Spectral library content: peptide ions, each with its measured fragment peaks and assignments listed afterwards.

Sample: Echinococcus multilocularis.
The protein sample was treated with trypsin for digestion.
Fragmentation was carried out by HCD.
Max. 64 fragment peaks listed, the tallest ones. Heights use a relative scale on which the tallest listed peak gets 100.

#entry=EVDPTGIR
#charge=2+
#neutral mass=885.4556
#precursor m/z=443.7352
|| m/z || intensity % || Ion ||
|| 70.029 || 4 ||  ||
|| 70.066 || 66 || P immonium ||
|| 72.082 || 53 || V immonium ||
|| 74.061 || 7 || T immonium ||
|| 84.045 || 15 || E-H2O immonium ||
|| 84.082 || 16 ||  ||
|| 86.097 || 60 || L/I immonium ||
|| 87.056 || 5 ||  ||
|| 88.040 || 26 || D immonium ||
|| 98.060 || 4 ||  ||
|| 101.071 || 4 ||  ||
|| 102.055 || 14 || a1 ||
|| 104.017 || 6 ||  ||
|| 110.072 || 14 ||  ||
|| 116.071 || 15 ||  ||
|| 120.081 || 5 ||  ||
|| 127.086 || 4 ||  ||
|| 129.102 || 20 ||  ||
|| 130.086 || 6 ||  ||
|| 141.102 || 4 ||  ||
|| 143.082 || 9 ||  ||
|| 147.059 || 7 ||  ||
|| 147.113 || 9 ||  ||
|| 156.076 || 5 ||  ||
|| 156.102 || 5 ||  ||
|| 161.092 || 12 ||  ||
|| 169.097 || 5 ||  ||
|| 169.134 || 6 ||  ||
|| 171.112 || 12 || int GI ||
|| 173.129 || 4 ||  ||
|| 175.119 || 33 || y1 ||
|| 183.113 || 69 ||  ||
|| 185.092 || 6 ||  ||
|| 185.164 || 15 ||  ||
|| 186.124 || 14 ||  ||
|| 189.087 || 7 ||  ||
|| 197.128 || 5 ||  ||
|| 199.107 || 7 || int PT ||
|| 201.123 || 64 || a2 ||
|| 211.108 || 30 || b2-H2O ||
|| 213.159 || 4 ||  ||
|| 226.118 || 10 ||  ||
|| 229.118 || 5 || b2 ||
|| 246.127 || 7 ||  ||
|| 269.160 || 4 ||  ||
|| 272.166 || 51 || y5++ ||
|| 276.155 || 6 ||  ||
|| 288.203 || 6 || y2 ||
|| 291.155 || 8 ||  ||
|| 302.643 || 12 ||  ||
|| 312.160 || 8 ||  ||
|| 315.203 || 6 ||  ||
|| 321.158 || 5 ||  ||
|| 326.134 || 5 || b3-H2O ||
|| 326.173 || 5 ||  ||
|| 345.224 || 26 || y3 ||
|| 428.261 || 4 || y4-H2O ||
|| 446.272 || 33 || y4 ||
|| 456.256 || 6 ||  ||
|| 472.277 || 21 ||  ||
|| 525.312 || 7 || y5-H2O ||
|| 543.325 || 100 || y5 ||
|| 658.351 || 18 || y6 ||
|| 674.359 || 14 ||  ||
Probability correct: 99%

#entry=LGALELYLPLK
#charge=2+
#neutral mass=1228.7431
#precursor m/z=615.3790
|| m/z || intensity % || Ion ||
|| 86.097 || 100 || L/I immonium ||
|| 101.071 || 6 ||  ||
|| 102.055 || 6 || E immonium ||
|| 104.053 || 3 ||  ||
|| 110.072 || 10 ||  ||
|| 120.081 || 18 ||  ||
|| 129.102 || 26 || y1-H2O ||
|| 130.066 || 3 ||  ||
|| 130.087 || 9 || y1-NH3 ||
|| 136.076 || 21 || Y immonium ||
|| 143.118 || 9 || a2 ||
|| 147.113 || 22 || y1 ||
|| 157.097 || 3 ||  ||
|| 157.134 || 14 || int AL-CO ||
|| 159.092 || 5 ||  ||
|| 169.098 || 2 ||  ||
|| 169.134 || 7 ||  ||
|| 171.113 || 55 || b2 ||
|| 171.149 || 3 ||  ||
|| 173.129 || 4 ||  ||
|| 175.119 || 7 ||  ||
|| 183.149 || 15 || int LP-CO ||
|| 185.128 || 9 || int AL ||
|| 197.128 || 16 ||  ||
|| 199.180 || 4 ||  ||
|| 201.123 || 5 ||  ||
|| 211.144 || 13 || int LP ||
|| 212.103 || 3 ||  ||
|| 215.139 || 11 || int LE-CO ||
|| 216.075 || 3 ||  ||
|| 216.101 || 4 ||  ||
|| 229.119 || 3 ||  ||
|| 242.150 || 45 || b3 ||
|| 243.132 || 14 || int LE ||
|| 249.160 || 4 || int LY-CO ||
|| 251.151 || 3 ||  ||
|| 260.197 || 8 || y2 ||
|| 277.155 || 6 || int LY ||
|| 310.212 || 3 ||  ||
|| 314.172 || 4 || int ALE ||
|| 326.173 || 5 ||  ||
|| 327.239 || 8 ||  ||
|| 339.240 || 3 || y3-H2O ||
|| 349.691 || 3 ||  ||
|| 353.184 || 3 ||  ||
|| 356.220 || 5 || int LEL ||
|| 357.250 || 75 || y3 ||
|| 370.200 || 3 ||  ||
|| 371.193 || 6 || int GALE ||
|| 388.184 || 4 || int ELY-H2O ||
|| 406.196 || 7 || int ELY ||
|| 439.258 || 3 ||  ||
|| 470.334 || 15 || y4 ||
|| 484.275 || 4 || b5 ||
|| 519.282 || 4 || int LELY ||
|| 552.338 || 2 ||  ||
|| 633.397 || 9 || y5 ||
|| 647.341 || 4 ||  ||
|| 716.386 || 4 ||  ||
|| 746.481 || 11 || y6 ||
|| 875.525 || 16 || y7 ||
|| 908.439 || 3 ||  ||
|| 988.608 || 5 || y8 ||
|| 1116.666 || 5 || y10 ||
Probability correct: 99%

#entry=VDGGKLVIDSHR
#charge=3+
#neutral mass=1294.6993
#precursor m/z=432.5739
|| m/z || intensity % || Ion ||
|| 102.056 || 9 ||  ||
|| 110.072 || 9 || H immonium ||
|| 115.087 || 7 ||  ||
|| 129.102 || 100 ||  ||
|| 129.113 || 7 || R immonium ||
|| 130.086 || 13 ||  ||
|| 136.076 || 5 ||  ||
|| 147.113 || 19 ||  ||
|| 157.134 || 10 ||  ||
|| 158.092 || 9 || y1-NH3 ||
|| 169.097 || 15 ||  ||
|| 171.150 || 5 ||  ||
|| 173.128 || 6 ||  ||
|| 175.119 || 34 || y1 ||
|| 183.113 || 14 ||  ||
|| 186.087 || 5 ||  ||
|| 186.125 || 17 ||  ||
|| 187.108 || 11 || a2 ||
|| 201.124 || 17 ||  ||
|| 209.091 || 7 ||  ||
|| 214.119 || 6 ||  ||
|| 215.103 || 8 || b2 ||
|| 216.056 || 19 ||  ||
|| 216.082 || 10 ||  ||
|| 218.150 || 15 ||  ||
|| 226.120 || 6 ||  ||
|| 229.119 || 11 ||  ||
|| 243.145 || 9 || int GGK ||
|| 248.161 || 9 ||  ||
|| 269.083 || 9 ||  ||
|| 285.155 || 7 ||  ||
|| 302.641 || 13 ||  ||
|| 302.679 || 5 ||  ||
|| 315.167 || 10 ||  ||
|| 318.124 || 6 ||  ||
|| 332.193 || 13 ||  ||
|| 344.145 || 8 ||  ||
|| 353.211 || 6 ||  ||
|| 356.230 || 11 || int GGKL ||
|| 358.172 || 5 || int DGGK ||
|| 380.213 || 5 ||  ||
|| 383.126 || 6 ||  ||
|| 393.225 || 7 ||  ||
|| 399.209 || 37 || y3 ||
|| 406.187 || 16 ||  ||
|| 410.111 || 5 ||  ||
|| 453.246 || 6 ||  ||
|| 471.256 || 11 ||  ||
|| 508.251 || 10 ||  ||
|| 514.237 || 30 || y4 ||
|| 519.272 || 19 ||  ||
|| 530.328 || 11 ||  ||
|| 537.160 || 5 ||  ||
|| 559.317 || 7 ||  ||
|| 570.320 || 8 || b6 ||
|| 594.186 || 5 ||  ||
|| 598.820 || 6 || y11++ ||
|| 621.334 || 11 ||  ||
|| 627.320 || 33 || y5 ||
|| 634.294 || 23 ||  ||
|| 726.389 || 41 || y6 ||
|| 727.380 || 14 ||  ||
|| 749.329 || 22 ||  ||
|| 839.472 || 29 || y7 ||
Probability correct: 99%

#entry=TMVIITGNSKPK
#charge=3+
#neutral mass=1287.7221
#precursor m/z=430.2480
|| m/z || intensity % || Ion ||
|| 98.984 || 7 ||  ||
|| 101.071 || 15 ||  ||
|| 104.053 || 17 || M immonium ||
|| 110.071 || 13 ||  ||
|| 113.071 || 9 ||  ||
|| 120.081 || 18 ||  ||
|| 129.102 || 57 || y1-H2O ||
|| 130.086 || 9 || y1-NH3 ||
|| 136.076 || 20 ||  ||
|| 143.118 || 5 ||  ||
|| 147.076 || 7 ||  ||
|| 147.113 || 16 || y1 ||
|| 157.097 || 100 ||  ||
|| 157.112 || 5 ||  ||
|| 159.076 || 4 ||  ||
|| 173.129 || 13 ||  ||
|| 175.119 || 15 ||  ||
|| 183.113 || 6 ||  ||
|| 185.165 || 50 ||  ||
|| 187.144 || 8 ||  ||
|| 197.128 || 5 ||  ||
|| 198.123 || 4 ||  ||
|| 199.181 || 31 ||  ||
|| 200.139 || 9 ||  ||
|| 201.123 || 7 ||  ||
|| 202.082 || 4 ||  ||
|| 203.121 || 10 ||  ||
|| 205.101 || 70 || a2 ||
|| 213.160 || 27 ||  ||
|| 215.139 || 8 ||  ||
|| 215.713 || 27 ||  ||
|| 216.134 || 11 ||  ||
|| 226.155 || 6 || y2-H2O ||
|| 227.176 || 8 ||  ||
|| 229.118 || 6 ||  ||
|| 231.116 || 6 ||  ||
|| 233.095 || 41 || b2 ||
|| 244.166 || 25 || y2 ||
|| 255.146 || 5 ||  ||
|| 272.170 || 6 ||  ||
|| 273.118 || 6 || int TGN ||
|| 302.641 || 13 ||  ||
|| 313.150 || 5 ||  ||
|| 332.163 || 18 || b3 ||
|| 335.191 || 4 ||  ||
|| 342.141 || 5 ||  ||
|| 347.207 || 4 ||  ||
|| 360.027 || 4 ||  ||
|| 360.151 || 11 || int TGNS ||
|| 369.187 || 5 ||  ||
|| 445.248 || 5 || b4 ||
|| 459.293 || 6 || y4 ||
|| 470.232 || 5 ||  ||
|| 471.217 || 5 ||  ||
|| 488.246 || 7 ||  ||
|| 519.254 || 5 ||  ||
|| 531.271 || 7 ||  ||
|| 573.334 || 5 || y5 ||
|| 630.352 || 29 || y6 ||
|| 632.339 || 18 ||  ||
|| 731.403 || 47 || y7 ||
|| 745.362 || 13 ||  ||
|| 844.493 || 25 || y8 ||
|| 957.574 || 4 || y9 ||
Probability correct: 99%

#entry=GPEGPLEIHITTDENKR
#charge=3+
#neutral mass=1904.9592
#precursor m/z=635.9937
|| m/z || intensity % || Ion ||
|| 136.076 || 15 ||  ||
|| 147.113 || 27 ||  ||
|| 155.082 || 83 || b2 ||
|| 167.081 || 18 ||  ||
|| 175.119 || 38 || y1 ||
|| 183.149 || 13 ||  ||
|| 186.087 || 14 ||  ||
|| 187.071 || 14 ||  ||
|| 191.118 || 100 ||  ||
|| 199.108 || 10 ||  ||
|| 199.181 || 43 ||  ||
|| 204.134 || 12 ||  ||
|| 211.144 || 10 ||  ||
|| 212.103 || 33 ||  ||
|| 213.087 || 11 ||  ||
|| 215.974 || 33 ||  ||
|| 219.113 || 69 ||  ||
|| 223.156 || 12 ||  ||
|| 227.175 || 37 ||  ||
|| 235.108 || 14 ||  ||
|| 251.151 || 20 ||  ||
|| 256.130 || 17 || a3 ||
|| 263.102 || 28 ||  ||
|| 266.113 || 17 || b3-H2O ||
|| 284.124 || 20 || b3 ||
|| 302.650 || 23 ||  ||
|| 310.175 || 15 ||  ||
|| 340.187 || 14 || int PLE ||
|| 376.186 || 15 ||  ||
|| 419.239 || 30 ||  ||
|| 496.238 || 14 ||  ||
|| 510.289 || 13 ||  ||
|| 546.297 || 22 || y4 ||
|| 556.298 || 14 ||  ||
|| 557.290 || 25 || y9++ ||
|| 577.297 || 14 ||  ||
|| 595.308 || 17 ||  ||
|| 647.350 || 16 ||  ||
|| 684.393 || 10 ||  ||
|| 685.397 || 10 ||  ||
|| 726.343 || 31 ||  ||
|| 762.370 || 17 || y6 ||
|| 783.418 || 23 || y13++ ||
|| 783.909 || 12 ||  ||
|| 811.926 || 45 || y14++ ||
|| 819.404 || 27 ||  ||
|| 832.387 || 11 ||  ||
|| 837.452 || 20 ||  ||
|| 838.441 || 12 ||  ||
|| 863.422 || 76 || y7 ||
|| 867.445 || 22 || y15-H2O++ ||
|| 876.448 || 16 || y15++ ||
|| 892.471 || 14 ||  ||
|| 930.452 || 27 ||  ||
|| 947.460 || 16 ||  ||
|| 952.470 || 54 ||  ||
|| 976.508 || 47 || y8 ||
|| 1046.519 || 33 ||  ||
|| 1051.545 || 28 ||  ||
|| 1076.513 || 11 ||  ||
|| 1113.568 || 46 || y9 ||
|| 1114.550 || 22 ||  ||
|| 1226.630 || 15 || y10 ||
|| 1451.663 || 13 ||  ||
Probability correct: 99%

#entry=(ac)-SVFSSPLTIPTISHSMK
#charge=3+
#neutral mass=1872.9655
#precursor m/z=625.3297
|| m/z || intensity % || Ion ||
|| 129.102 || 15 || y1-H2O ||
|| 130.065 || 5 ||  ||
|| 130.087 || 6 || y1-NH3 ||
|| 136.076 || 22 ||  ||
|| 143.118 || 6 ||  ||
|| 147.113 || 10 || y1 ||
|| 157.134 || 7 ||  ||
|| 159.092 || 9 ||  ||
|| 171.113 || 5 || int PT-CO ||
|| 175.119 || 15 ||  ||
|| 183.149 || 21 || int PL-CO ||
|| 185.092 || 7 || int SP ||
|| 185.128 || 5 ||  ||
|| 185.165 || 9 ||  ||
|| 187.144 || 5 || int LT-CO ||
|| 199.108 || 5 || int PT ||
|| 199.181 || 5 ||  ||
|| 201.123 || 9 || a2 ||
|| 207.112 || 7 || int FS-CO ||
|| 211.108 || 44 || b2-H2O ||
|| 211.143 || 15 || int PL ||
|| 215.139 || 7 || int LT ||
|| 217.098 || 5 || int FS-H2O ||
|| 219.149 || 8 ||  ||
|| 226.119 || 5 ||  ||
|| 227.176 || 5 ||  ||
|| 229.118 || 16 || b2 ||
|| 233.165 || 7 ||  ||
|| 235.109 || 7 || int FS ||
|| 249.124 || 5 ||  ||
|| 254.113 || 5 ||  ||
|| 280.167 || 6 ||  ||
|| 294.181 || 29 || int PLT-H2O ||
|| 302.635 || 26 ||  ||
|| 302.678 || 8 ||  ||
|| 312.192 || 21 || int PLT ||
|| 365.185 || 7 || y3 ||
|| 375.204 || 4 ||  ||
|| 376.191 || 5 || b3 ||
|| 381.212 || 15 ||  ||
|| 399.226 || 8 || int SPLT ||
|| 407.265 || 7 ||  ||
|| 438.273 || 4 ||  ||
|| 450.236 || 5 ||  ||
|| 450.736 || 10 || y8++ ||
|| 468.244 || 7 ||  ||
|| 494.298 || 5 ||  ||
|| 502.244 || 9 || y4 ||
|| 511.803 || 8 ||  ||
|| 513.350 || 8 ||  ||
|| 536.283 || 6 || int PTISH ||
|| 563.317 || 5 ||  ||
|| 589.275 || 14 || y5 ||
|| 605.303 || 6 ||  ||
|| 623.318 || 6 || int PTISHS ||
|| 638.378 || 10 ||  ||
|| 702.363 || 10 || y6 ||
|| 742.286 || 5 ||  ||
|| 763.393 || 5 ||  ||
|| 803.407 || 9 || y7 ||
|| 882.446 || 10 || y8-H2O ||
|| 900.459 || 100 || y8 ||
|| 1013.542 || 12 || y9 ||
|| 1114.597 || 14 || y10 ||
Probability correct: 99%